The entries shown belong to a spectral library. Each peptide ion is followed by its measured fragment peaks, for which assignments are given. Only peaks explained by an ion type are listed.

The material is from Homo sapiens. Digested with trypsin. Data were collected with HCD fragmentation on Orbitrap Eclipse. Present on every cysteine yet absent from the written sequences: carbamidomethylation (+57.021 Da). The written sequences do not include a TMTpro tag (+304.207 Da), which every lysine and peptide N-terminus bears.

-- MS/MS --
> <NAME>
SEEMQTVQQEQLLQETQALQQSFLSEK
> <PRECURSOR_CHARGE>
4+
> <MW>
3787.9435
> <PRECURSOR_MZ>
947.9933
mass/charge	abundance	assignment
120.080	24	F immonium
212.102	23	int(QT-H2O)
230.113	19	int(QT)
240.097	43	int(QE-H2O)
242.149	25	int(QL)
257.124	23	int(QQ)
258.108	36	int(QE)
301.150	13	int(TQA)
305.214	23	whole tag
368.155	17	int(QQE-H2O)
371.192	10	int(EQL)
386.166	28	int(QQE)
392.246	12	b1
451.319	98	y1
521.288	14	b2
562.351	9	y2-H2O
580.362	41	y2
650.330	67	b3
667.393	100	y3
780.477	46	y4
781.371	47	b4
909.428	41	b5
927.544	17	y5
992.465	28	b6-H2O
1010.475	32	b6
1011.477	37	b6 isotope
1014.575	26	y6
1091.534	20	b7-H2O
1092.533	25	b7-H2O isotope
1109.542	45	b7
1142.633	9	y7
1237.601	19	b8
1238.603	23	b8 isotope
Estimated probability: 0.99

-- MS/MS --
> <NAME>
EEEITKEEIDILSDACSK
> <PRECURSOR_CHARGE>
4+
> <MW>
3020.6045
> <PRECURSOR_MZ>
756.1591
mass/charge	abundance	assignment
201.122	6	int(LS)
305.214	9	whole tag
340.689	8	y3-H2O++
349.694	16	y3++
451.319	22	y1
538.351	33	y2
563.301	6	b2
669.890	19	b6++
692.340	23	b3
698.381	26	y3
734.409	9	b7++
769.417	7	y4
798.933	53	b8++
805.424	13	b4
855.475	15	b9++
884.440	7	y5
903.990	6	b10-H2O++
912.988	100	b10++
969.530	20	b11++
971.478	7	y6
1084.564	6	y7
Estimated probability: 0.99

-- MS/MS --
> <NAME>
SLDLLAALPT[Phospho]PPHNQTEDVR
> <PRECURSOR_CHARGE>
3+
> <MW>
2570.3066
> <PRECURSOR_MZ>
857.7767
mass/charge	abundance	assignment
110.071	4	H immonium
175.118	11	y1
195.112	3	y3++
235.118	4	int(PH)
274.186	73	y2
305.214	4	whole tag
389.214	4	y3
392.246	7	b1
499.735	9	y8++
505.330	6	b2
548.261	8	y9++
587.782	4	y10-H2O++
596.787	22	y10++
619.303	4	y5
620.356	58	b3
638.306	5	y11-H3PO4++
705.446	4	a4
733.440	100	b4
747.361	5	y6
818.528	5	a5
846.523	38	b5
861.403	16	y7
917.560	46	b6
988.596	45	b7
998.461	14	y8
1078.489	4	y9-NH3
1095.513	45	y9
1101.680	11	b8
1174.555	4	y10-H2O
1175.542	4	y10-NH3
1192.565	33	y10
1275.603	13	y11-H3PO4
1372.654	35	y12-H3PO4
Estimated probability: 0.99

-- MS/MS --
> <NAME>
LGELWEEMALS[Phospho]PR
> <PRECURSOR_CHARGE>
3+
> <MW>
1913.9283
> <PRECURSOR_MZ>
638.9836
mass/charge	abundance	assignment
159.091	87	W immonium
175.119	9	y1
231.097	3	int(EE-CO)
241.082	7	int(EE-H2O)
255.145	4	y2-NH3
259.092	9	int(EE)
272.171	52	y2
300.170	3	int(LW)
305.214	6	whole tag
316.129	7	int(WE)
341.193	14	y3-H3PO4
390.303	4	a1
418.298	16	b1
439.169	7	y3
445.171	3	int(WEE)
454.277	33	y4-H3PO4
475.320	14	b2
525.314	38	y5-H3PO4
552.253	3	y4
576.367	14	a3
604.362	96	b3
623.290	8	y5
656.354	38	y6-H3PO4
689.451	16	a4
699.435	3	b4-H2O
717.446	100	b4
754.330	4	y6
785.396	38	y7-H3PO4
875.526	6	a5
903.518	18	b5
914.437	29	y8-H3PO4
1032.565	8	b6
1100.516	7	y9-H3PO4
1161.607	7	b7
Estimated probability: 0.99